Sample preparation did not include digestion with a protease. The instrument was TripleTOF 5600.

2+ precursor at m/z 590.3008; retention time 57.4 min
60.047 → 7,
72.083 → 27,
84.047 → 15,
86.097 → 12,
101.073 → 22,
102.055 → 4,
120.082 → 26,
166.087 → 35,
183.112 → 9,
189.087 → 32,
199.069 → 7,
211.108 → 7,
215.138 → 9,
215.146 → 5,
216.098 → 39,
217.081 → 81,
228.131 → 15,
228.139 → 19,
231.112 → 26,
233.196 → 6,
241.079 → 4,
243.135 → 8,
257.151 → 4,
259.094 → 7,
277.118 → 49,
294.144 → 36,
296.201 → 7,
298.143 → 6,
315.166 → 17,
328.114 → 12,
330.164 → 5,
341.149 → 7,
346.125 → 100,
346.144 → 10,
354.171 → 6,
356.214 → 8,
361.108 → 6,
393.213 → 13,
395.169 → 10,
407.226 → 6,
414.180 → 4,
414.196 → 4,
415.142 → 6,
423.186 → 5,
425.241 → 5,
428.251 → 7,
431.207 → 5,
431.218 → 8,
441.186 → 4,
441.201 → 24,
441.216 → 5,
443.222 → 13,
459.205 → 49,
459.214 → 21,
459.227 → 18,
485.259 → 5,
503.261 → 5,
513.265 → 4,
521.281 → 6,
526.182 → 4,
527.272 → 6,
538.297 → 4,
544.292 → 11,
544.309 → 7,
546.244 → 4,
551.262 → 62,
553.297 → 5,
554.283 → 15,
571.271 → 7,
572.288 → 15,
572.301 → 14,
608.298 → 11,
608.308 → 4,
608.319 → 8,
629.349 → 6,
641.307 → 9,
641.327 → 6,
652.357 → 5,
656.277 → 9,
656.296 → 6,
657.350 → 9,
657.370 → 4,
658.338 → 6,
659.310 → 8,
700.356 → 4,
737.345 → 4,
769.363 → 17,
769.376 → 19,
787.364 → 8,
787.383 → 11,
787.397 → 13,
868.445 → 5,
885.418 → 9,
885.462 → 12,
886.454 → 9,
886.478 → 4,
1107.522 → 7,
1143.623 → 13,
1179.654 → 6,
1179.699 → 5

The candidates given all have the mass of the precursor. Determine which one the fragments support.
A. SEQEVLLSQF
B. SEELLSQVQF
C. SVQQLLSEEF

Option B. Matches (b and y ions) = 4 for A, 11 for B and 4 for C.

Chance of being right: 99%
Annotation: 166.09 -> y1+; 294.14 -> y2+; 393.21 -> y3+; 521.28 -> y4+; 608.31 -> y5+; 217.08 -> b2+; 346.13 -> b3+; 459.21 -> b4+; 572.29 -> b5+; 787.38 -> b7+; 886.45 -> b8+; 277.12 -> y2-NH3+; 503.26 -> y4-H2O+; 199.07 -> b2-H2O+; 328.11 -> b3-H2O+; 441.20 -> b4-H2O+; 554.28 -> b5-H2O+; 641.31 -> b6-H2O+; 769.38 -> b7-H2O+; 868.45 -> b8-H2O+; 189.09 -> a2+; 215.14 -> internal-EL-CO; 216.10 -> internal-SQ; 243.14 -> internal-EL; 259.09 -> internal-EE; 315.17 -> internal-SQV; 428.25 -> internal-LSQV; 443.22 -> internal-SQVQ; 485.26 -> internal-EELL; 72.08 -> V immonium; 86.10 -> L/I immonium; 102.06 -> E immonium; 120.08 -> F immonium